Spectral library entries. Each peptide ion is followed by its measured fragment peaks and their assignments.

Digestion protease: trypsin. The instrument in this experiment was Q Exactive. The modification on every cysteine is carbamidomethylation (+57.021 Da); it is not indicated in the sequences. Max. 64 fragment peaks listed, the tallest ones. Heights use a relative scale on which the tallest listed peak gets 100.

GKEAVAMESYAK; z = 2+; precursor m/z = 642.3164
218.153 | 18 y2
297.158 | 3 b3-H2O
359.173 | 3
365.134 | 11
386.204 | 5 b4
400.229 | 7
435.159 | 9
439.269 | 5
445.722 | 10
446.709 | 12
482.274 | 4
517.245 | 10
518.212 | 12
525.770 | 10
528.317 | 3
548.792 | 15
572.333 | 7
580.279 | 5
585.241 | 2
597.318 | 11
598.126 | 2
602.816 | 11
625.267 | 7
626.370 | 4
631.272 | 10
632.819 | 9
632.854 | 9
653.364 | 10
653.385 | 10
728.331 | 15 y6
737.428 | 9
776.324 | 8
799.348 | 2
799.369 | 25 y7
898.427 | 4 y8
899.918 | 5
969.463 | 16 y9
971.460 | 7
1026.552 | 9
1041.447 | 3
1050.073 | 5
1098.520 | 15 y10
1154.525 | 3
1167.595 | 6
1282.719 | 48
1283.633 | 100 p
Estimated confidence: very strong

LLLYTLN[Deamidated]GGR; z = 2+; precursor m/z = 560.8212
199.187 | 3
302.119 | 4
376.193 | 7
390.313 | 1
392.249 | 4
401.221 | 5
458.296 | 2
475.267 | 28
600.369 | 3
618.325 | 28 y6
618.380 | 3
619.311 | 4
628.384 | 4
764.399 | 3
781.384 | 100 y7
782.841 | 2
832.474 | 2 b7
877.487 | 2
894.467 | 43 y8
897.715 | 1
1007.555 | 2 y9
1008.544 | 5
Estimated confidence: strong